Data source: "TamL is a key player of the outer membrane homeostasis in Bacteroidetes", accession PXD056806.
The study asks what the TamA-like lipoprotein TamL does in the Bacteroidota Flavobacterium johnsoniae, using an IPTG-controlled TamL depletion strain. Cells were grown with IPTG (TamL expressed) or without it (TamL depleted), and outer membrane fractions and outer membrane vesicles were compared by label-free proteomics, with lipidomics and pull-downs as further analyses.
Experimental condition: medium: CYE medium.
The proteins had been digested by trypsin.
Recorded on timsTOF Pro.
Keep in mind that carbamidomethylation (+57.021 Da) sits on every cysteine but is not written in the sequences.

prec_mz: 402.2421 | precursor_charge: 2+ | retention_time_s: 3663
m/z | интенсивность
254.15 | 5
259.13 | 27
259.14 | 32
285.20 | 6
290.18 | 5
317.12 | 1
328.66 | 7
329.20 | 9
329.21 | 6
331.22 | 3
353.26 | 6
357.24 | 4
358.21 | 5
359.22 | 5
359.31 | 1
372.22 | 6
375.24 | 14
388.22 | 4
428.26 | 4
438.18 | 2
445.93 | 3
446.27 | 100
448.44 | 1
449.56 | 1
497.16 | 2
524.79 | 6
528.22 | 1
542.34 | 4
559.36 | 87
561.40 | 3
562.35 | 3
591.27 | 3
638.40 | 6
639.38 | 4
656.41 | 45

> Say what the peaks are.
375.24 -> y3 | 446.27 -> y4 | 559.36 -> y5 | 656.41 -> y6 | 358.21 -> b3 | 259.14 -> y2-NH3 | 428.26 -> y4-H2O | 638.40 -> y6-H2O | 639.38 -> y6-NH3

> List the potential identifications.
  FPIAVTR [very high, 98%]